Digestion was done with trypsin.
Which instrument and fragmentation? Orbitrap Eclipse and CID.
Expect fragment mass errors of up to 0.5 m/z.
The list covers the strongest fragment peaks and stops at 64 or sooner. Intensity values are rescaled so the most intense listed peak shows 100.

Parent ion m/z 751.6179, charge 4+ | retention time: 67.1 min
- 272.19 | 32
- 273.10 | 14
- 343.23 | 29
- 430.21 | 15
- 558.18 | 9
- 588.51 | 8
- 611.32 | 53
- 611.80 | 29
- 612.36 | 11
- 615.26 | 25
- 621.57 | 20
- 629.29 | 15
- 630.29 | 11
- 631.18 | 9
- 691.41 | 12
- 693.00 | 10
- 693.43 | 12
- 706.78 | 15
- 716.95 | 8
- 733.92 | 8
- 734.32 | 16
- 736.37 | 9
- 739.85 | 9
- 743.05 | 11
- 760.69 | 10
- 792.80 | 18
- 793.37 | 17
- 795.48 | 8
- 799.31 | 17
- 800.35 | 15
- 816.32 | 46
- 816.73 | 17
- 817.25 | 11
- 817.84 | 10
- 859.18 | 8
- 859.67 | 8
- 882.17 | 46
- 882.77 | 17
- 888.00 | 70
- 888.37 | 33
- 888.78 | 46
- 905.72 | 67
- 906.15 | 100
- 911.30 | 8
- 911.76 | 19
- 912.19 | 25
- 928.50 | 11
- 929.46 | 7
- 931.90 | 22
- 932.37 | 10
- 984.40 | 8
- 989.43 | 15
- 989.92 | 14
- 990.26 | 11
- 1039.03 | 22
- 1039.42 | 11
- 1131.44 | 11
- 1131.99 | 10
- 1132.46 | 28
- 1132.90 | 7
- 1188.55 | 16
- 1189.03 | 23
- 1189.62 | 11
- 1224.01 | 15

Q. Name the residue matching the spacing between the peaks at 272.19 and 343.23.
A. Gap 71.04: alanine (A), residue mass 71.04.

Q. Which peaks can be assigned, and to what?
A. y2 +PR at 272.19, y3 +A at 343.23, y4 +S at 430.21, y5 +Q at 558.18, y6 +A at 629.29, y8 +GL at 799.31, y9 +E at 928.50, y12(2+) +VDV at 621.57, b8(2+) at 611.32, b13(2+) at 882.17, b14(2+) +V at 931.90, b15(2+) +D at 989.43, b18(2+) +VEG at 1131.44, b19(2+) +L at 1188.55, b20(2+) +A at 1224.01

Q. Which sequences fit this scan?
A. (tmtpro)-HLETGSYEPAEDEVDVEGLAQSAPR - 99%

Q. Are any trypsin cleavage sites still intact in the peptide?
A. None.